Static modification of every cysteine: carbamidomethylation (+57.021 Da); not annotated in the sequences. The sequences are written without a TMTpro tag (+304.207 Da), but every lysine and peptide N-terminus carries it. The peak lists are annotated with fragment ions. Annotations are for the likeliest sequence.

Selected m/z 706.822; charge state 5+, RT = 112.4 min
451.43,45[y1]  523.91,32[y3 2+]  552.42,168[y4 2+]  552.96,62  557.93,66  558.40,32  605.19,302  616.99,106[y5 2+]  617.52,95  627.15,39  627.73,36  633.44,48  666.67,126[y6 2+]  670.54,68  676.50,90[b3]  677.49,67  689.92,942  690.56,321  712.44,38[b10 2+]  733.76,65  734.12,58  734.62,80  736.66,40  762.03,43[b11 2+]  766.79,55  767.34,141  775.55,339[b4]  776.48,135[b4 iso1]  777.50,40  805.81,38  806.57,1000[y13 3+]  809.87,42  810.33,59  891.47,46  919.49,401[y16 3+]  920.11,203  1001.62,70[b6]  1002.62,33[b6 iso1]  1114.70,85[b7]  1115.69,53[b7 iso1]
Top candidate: IEEVPELPLVVEDKVEGYKK [very strong, 99%]
Theoretical neutral mass: 3529.0801 Da
Matched intensity: 48%
Backbone bonds with an ion: 11 of 19
Protein's organism: Homo sapiens
Residues the ladder does not order: I1-E3, P5-E6, P8-V10, E12-K14, Y18-K19

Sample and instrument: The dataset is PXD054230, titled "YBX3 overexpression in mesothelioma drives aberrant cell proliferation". Origin (species): Homo sapiens. Sample conditions: material: cultured cells; extract: OOPS interface (RNA-bound proteins); mixed conditions: mesothelioma patient-derived cell lines 7T, 8T, 13T and healthy primary control cells. Digestion was done with trypsin. Note that the data were acquired on Orbitrap Fusion Lumos with CID fragmentation. The fragment scans are low resolution (about ±0.5 m/z).